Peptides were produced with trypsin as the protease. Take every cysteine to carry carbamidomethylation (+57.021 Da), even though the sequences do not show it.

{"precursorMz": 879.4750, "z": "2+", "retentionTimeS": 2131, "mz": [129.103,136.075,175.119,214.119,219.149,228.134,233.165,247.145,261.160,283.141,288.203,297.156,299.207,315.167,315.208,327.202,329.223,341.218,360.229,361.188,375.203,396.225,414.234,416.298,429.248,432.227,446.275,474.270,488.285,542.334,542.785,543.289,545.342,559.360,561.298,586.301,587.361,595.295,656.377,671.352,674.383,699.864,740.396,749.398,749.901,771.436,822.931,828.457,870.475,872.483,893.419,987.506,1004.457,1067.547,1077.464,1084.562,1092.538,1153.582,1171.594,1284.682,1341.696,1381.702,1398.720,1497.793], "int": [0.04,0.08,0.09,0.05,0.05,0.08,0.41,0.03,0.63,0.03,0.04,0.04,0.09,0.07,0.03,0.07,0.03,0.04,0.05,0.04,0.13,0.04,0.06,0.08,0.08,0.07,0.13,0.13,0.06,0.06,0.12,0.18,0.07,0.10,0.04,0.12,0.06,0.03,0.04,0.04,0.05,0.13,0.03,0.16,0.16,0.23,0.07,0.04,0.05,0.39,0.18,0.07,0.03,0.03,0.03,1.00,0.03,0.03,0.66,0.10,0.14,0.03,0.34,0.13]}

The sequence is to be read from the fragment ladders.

Precursor record: m/z 879.4750 | charge 2+ | neutral mass 1756.935 Da.

y series, C-terminal residue first, counted from water plus a proton (19.018):
y1 175.119: +156.101 = R
y2 288.203: +113.084 = L/I
y3 416.298: +128.095 = K
y4 545.342: +129.044 = E
y? 872.483: +327.141 = unidentified residues
y? 1171.594: +299.111 = unidentified residues
y? 1284.682: +113.088 = L/I
y? 1341.696: +57.014 = G
y? 1398.720: +57.024 = G
y? 1497.793: +99.073 = V
Delta mass, final y ion to intact peptide (MH+): 260.15 = perhaps F + L/I (order unknown)

The b ions, taken from the N-terminus, build up from a proton (1.007):
b2 261.160: +260.153 = perhaps F + L/I (order unknown)
b3 360.229: +99.069 = V
b? 474.270: +114.041 = a gap consistent with N, or G + G
b? 674.383: +200.113 = perhaps L/I + S, or T + V (order unknown)
b? 771.436: +97.053 = P
b? 987.506: +216.070 = perhaps D + T, or E + S (order unknown)
b? 1084.562: +97.056 = P

Given the precursor mass, the b ion at 674.383 and the y ion at 1171.594 break bonds that are 87.03 apart: S
Given the precursor mass, the b ion at 771.436 and the y ion at 872.483 break bonds that are 115.03 apart: D
Given the precursor mass, the b ion at 987.506 and the y ion at 872.483 break bonds that are 101.04 apart: T
Given the precursor mass, the b ion at 1084.562 and the y ion at 545.342 break bonds that are 129.05 apart: E

The steps fix [260.153]VGGLSPDTPEEKLR, where a mass stands for residues that they leave open. Leu and Ile weigh the same, so both are written L.

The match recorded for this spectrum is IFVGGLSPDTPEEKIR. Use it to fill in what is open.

Gap 260.153 -> IF (260.152)
Its calculated mass is 1756.936 Da, and the precursor gives 1756.935.

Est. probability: 99%
Ion assignments: 175.119 is y1; 288.203 is y2; 416.298 is y3; 545.342 is y4; 872.483 is y7; 542.785 is y9^2; 1171.594 is y10; 586.301 is y10^2; 1284.682 is y11; 1341.696 is y12; 671.352 is y12^2; 1398.720 is y13; 699.864 is y13^2; 1497.793 is y14; 749.398 is y14^2; 822.931 is y15^2; 261.160 is b2; 360.229 is b3; 474.270 is b5; 674.383 is b7; 771.436 is b8; 987.506 is b10; 1084.562 is b11; 1153.582 is y10-18; 1381.702 is y13-17; 740.396 is y14-18^2; 656.377 is b7-18; 233.165 is a2; 446.275 is a5; 870.475 is precursor-18^2; 214.119 is int VGG; 219.149 is int FV-28; 228.134 is int GGL; 247.145 is int FV; 315.167 is int GGLS; 327.202 is int VGGL; 361.188 is int FVGG; 749.901 is y14^2+i